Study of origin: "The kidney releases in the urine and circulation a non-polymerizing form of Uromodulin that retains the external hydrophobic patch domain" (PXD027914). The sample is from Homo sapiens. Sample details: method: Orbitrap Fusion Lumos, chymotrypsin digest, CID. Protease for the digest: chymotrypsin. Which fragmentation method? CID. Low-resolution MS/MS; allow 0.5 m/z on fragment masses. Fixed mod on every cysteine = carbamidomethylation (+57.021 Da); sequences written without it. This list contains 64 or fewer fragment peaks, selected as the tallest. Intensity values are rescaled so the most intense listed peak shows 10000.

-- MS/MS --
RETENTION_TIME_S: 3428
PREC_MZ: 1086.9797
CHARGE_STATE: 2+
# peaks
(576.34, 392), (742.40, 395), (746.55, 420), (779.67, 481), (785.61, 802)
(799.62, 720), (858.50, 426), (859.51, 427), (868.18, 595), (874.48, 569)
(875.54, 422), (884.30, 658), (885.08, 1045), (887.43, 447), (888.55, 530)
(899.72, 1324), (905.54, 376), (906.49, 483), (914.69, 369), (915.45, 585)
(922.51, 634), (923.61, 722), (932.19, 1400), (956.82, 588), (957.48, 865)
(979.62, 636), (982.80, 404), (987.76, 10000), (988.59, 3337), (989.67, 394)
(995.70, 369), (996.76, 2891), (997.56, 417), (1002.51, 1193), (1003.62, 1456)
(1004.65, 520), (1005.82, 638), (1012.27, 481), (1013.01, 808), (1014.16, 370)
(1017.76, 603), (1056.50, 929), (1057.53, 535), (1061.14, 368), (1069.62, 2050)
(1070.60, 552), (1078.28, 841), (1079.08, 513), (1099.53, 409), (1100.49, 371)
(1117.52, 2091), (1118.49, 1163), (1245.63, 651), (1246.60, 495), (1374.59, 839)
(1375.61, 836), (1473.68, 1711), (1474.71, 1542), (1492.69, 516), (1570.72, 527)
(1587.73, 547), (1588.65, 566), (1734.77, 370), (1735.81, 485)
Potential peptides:
  MEDLDRNKDQEVNFQEY, probability 99%
Theoretical neutral mass: 2171.9430 Da; Mass error: +0.9 ppm; Share of listed intensity explained: 57%; Backbone bonds with an ion: 11 of 16; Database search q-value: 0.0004; Source protein: Protein S100-A6 (S100A6, P06703); Residues: 57-73; Precursor neutral mass: 2171.945 Da
Marked peaks: y8 at 1056.50 | y14++ at 899.72 | b7 at 874.48 | b8 at 1002.51 | b9 at 1117.52 | b10 at 1245.63 | b11 at 1374.59 | b12 at 1473.68 | b13 at 1587.73 | b14 at 1734.77 | b15++ at 932.19 | b16++ at 996.76 | b6-H2O at 742.40 | b9-H2O at 1099.53 | b13-NH3 at 1570.72 | b16-H2O++ at 987.76 | a5 at 576.34 | y12++ or b13-H2O++ at 785.61 | prec-H2O++ at 1078.28 | y8 13C at 1057.53 | b9 13C at 1118.49 | b10 13C at 1246.60 | b11 13C at 1375.61 | b12 13C at 1474.71 | b13 13C at 1588.65 | b14 13C at 1735.81